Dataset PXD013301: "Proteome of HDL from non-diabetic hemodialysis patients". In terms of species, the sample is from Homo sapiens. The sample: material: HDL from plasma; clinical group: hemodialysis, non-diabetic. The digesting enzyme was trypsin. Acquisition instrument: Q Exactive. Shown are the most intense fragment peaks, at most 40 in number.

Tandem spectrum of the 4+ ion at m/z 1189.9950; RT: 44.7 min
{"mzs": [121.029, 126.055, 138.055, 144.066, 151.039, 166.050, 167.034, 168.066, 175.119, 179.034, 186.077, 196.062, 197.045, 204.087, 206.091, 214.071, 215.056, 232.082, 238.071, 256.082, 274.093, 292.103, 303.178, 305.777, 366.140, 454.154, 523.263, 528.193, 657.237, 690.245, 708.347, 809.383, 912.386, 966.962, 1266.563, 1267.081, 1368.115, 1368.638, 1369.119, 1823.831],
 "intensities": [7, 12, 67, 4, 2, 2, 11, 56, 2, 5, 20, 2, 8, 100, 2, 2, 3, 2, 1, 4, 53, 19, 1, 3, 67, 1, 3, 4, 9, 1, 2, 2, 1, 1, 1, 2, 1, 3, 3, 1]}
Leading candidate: TELFSSSC[Carbamidomethyl]PGGIMLNETGQGYQR carrying about 2223 Da of N-glycan of unsettled composition, taking the precursor as the M+2 isotope peak
Assignment confidence: very likely, 90%
Fragment annotation: [(175.119, "y1"), (303.178, "y2"), (523.263, "y4"), (708.347, "y6"), (809.383, "y7"), (912.386, "b8"), (138.055, "HexNAc fragment"), (144.066, "HexNAc fragment"), (168.066, "HexNAc-2H2O"), (186.077, "HexNAc-H2O"), (204.087, "HexNAc"), (366.140, "HexHexNAc"), (528.193, "Hex2HexNAc"), (1266.563, "Y0++"), (1368.115, "Y1++")]